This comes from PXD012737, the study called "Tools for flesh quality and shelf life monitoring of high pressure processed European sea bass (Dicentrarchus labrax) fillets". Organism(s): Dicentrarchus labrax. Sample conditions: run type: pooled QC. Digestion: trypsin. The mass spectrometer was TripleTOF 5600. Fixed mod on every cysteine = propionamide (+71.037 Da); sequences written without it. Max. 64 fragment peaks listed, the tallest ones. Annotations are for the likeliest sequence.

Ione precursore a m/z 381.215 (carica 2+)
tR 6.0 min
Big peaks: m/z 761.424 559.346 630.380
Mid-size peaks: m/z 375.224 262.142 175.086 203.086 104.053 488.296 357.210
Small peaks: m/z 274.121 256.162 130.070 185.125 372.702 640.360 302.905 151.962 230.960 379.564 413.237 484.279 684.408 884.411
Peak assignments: 761.424 prec, 559.346 y5, 630.380 y6, 375.224 y3, 262.142 y2, 203.086 b2, 104.053 M immonium, 357.210 y3-H2O, 274.121 b3, 372.702 prec-NH3(2+), 413.237 internal ALID
Leading candidate: MAALIDK
Assignment confidence: confident
Modifications: none; Formula: C33H60N8O10S; Cleavages seen: 5 of 6; Measured neutral mass: 760.415 Da; Order not fixed by the main ion series: D6-K7